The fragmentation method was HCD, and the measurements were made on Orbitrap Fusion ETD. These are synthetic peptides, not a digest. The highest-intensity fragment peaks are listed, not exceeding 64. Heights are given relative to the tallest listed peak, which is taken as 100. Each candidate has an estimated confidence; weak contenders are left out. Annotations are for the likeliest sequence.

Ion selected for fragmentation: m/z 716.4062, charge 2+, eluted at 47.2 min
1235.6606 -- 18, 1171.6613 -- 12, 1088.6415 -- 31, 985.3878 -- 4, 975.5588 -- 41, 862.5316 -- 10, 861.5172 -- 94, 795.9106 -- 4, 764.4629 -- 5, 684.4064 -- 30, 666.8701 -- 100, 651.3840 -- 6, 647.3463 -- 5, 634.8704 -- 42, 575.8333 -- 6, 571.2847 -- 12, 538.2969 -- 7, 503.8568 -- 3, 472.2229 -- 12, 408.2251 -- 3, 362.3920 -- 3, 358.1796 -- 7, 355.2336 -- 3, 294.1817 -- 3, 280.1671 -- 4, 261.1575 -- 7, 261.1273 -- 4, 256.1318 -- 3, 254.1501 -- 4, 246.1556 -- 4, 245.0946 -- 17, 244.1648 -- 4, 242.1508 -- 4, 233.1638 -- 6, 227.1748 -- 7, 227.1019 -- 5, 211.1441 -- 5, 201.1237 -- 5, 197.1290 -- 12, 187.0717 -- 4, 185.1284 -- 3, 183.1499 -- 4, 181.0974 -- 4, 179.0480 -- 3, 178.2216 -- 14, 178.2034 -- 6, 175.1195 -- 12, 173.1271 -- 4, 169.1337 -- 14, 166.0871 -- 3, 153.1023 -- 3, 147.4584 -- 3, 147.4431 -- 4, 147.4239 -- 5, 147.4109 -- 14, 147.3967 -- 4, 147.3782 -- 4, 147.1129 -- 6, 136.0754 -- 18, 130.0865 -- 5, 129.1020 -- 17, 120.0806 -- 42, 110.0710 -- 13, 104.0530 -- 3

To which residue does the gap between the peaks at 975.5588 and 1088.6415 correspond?
The gap comes to 113.0827. The residue that fits is leucine or isoleucine (L/I), residue mass 113.0841.

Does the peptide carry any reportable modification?
Yes, it has oxidation on M3.

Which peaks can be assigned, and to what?
imm M: 104.0530
imm Y: 136.0754
a2: 169.1337
int(SL-CO): 173.1271
y1: 175.1195
int(PL-CO): 183.1499
b2: 197.1290
int(SL): 201.1237
int(PL): 211.1441
int(LI): 227.1748
int(PM[Oxidation]): 245.0946
int(M[Oxidation]L): 261.1273
b3-CH4SO: 280.1671
int(PM[Oxidation]L): 358.1796
int(PM[Oxidation]LN): 472.2229
y4: 538.2969
b5: 571.2847
y11-CH4SO²⁺: 634.8704
y5: 651.3840
y11²⁺: 666.8701
p-CH4SO²⁺: 684.4064
y6: 764.4629
y7: 861.5172
y7 iso1: 862.5316
y8: 975.5588
y9: 1088.6415

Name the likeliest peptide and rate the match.
VPM[Oxidation]LNPLIYSLR (confidence 0.99)